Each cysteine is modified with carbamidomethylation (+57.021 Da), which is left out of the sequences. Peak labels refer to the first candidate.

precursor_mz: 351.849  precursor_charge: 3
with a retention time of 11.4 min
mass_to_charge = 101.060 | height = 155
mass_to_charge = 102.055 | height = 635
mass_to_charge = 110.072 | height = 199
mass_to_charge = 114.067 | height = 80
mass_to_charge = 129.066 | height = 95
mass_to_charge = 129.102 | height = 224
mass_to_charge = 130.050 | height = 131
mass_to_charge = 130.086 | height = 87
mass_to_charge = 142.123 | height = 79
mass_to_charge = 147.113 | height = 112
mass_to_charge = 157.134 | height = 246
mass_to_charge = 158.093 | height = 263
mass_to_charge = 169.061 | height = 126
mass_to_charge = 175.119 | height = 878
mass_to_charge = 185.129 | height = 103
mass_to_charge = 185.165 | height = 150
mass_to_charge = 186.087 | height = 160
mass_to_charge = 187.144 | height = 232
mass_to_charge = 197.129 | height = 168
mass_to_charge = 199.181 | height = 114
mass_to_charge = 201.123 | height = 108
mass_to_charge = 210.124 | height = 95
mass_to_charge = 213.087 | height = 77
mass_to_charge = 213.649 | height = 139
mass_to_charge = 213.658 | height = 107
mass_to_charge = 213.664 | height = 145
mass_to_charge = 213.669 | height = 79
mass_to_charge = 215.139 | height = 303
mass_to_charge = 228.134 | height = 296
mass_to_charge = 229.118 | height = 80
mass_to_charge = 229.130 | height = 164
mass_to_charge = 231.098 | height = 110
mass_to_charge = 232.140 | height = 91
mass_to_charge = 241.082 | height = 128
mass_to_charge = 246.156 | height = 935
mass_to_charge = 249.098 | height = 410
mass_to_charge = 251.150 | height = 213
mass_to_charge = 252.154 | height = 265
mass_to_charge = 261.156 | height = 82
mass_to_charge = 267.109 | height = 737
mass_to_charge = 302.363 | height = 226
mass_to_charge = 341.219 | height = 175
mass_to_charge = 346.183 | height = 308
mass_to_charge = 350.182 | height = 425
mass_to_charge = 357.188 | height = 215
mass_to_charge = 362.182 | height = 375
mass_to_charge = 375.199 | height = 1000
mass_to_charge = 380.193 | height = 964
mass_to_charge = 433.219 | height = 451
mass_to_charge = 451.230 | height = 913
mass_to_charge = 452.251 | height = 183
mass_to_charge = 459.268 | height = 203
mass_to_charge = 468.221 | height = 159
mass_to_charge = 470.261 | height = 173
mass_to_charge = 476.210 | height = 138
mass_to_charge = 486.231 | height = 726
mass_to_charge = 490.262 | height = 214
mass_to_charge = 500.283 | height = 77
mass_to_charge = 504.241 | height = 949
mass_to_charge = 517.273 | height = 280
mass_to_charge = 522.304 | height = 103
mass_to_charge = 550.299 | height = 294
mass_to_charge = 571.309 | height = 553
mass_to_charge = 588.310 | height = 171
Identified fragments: 175.119 is y1 +R, 246.156 is y2 +A, 375.199 is y3 +E, 504.241 is y4 +E, 267.109 is b2 +EH, 380.193 is b3 +I, 451.230 is b4 +A, 550.299 is b5 +V, 158.093 is y1-NH3, 229.130 is y2-NH3, 357.188 is y3-H2O, 486.231 is y4-H2O, 249.098 is b2-H2O, 362.182 is b3-H2O, 433.219 is b4-H2O, 102.055 is a1, 522.304 is a5, 157.134 is internal IA-CO, 185.129 is internal IA, 201.123 is internal VE-CO, 229.118 is internal VE, 251.150 is internal HI, 110.072 is imm H
Possible peptides:
- EHIAVEEAR 99%
Mods: none
Elemental formula: C44H72N14O16
Calculated mass: 1052.5251 Da
Share of listed intensity explained: 61%
Bonds covered: 7 of 8
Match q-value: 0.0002
Protein: Small ribosomal subunit protein uS2 (rpsB, Q5ZUS8)
Residues: 169-177
Taxon: Legionella pneumophila
Observed mass: 1052.525 Da
Specificity: one end was not made by the enzyme

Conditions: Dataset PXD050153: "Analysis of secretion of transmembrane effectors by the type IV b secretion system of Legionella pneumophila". The sample derives from Legionella pneumophila. Digestion enzyme: trypsin. Fragment spectra were generated by HCD and measured on Q Exactive.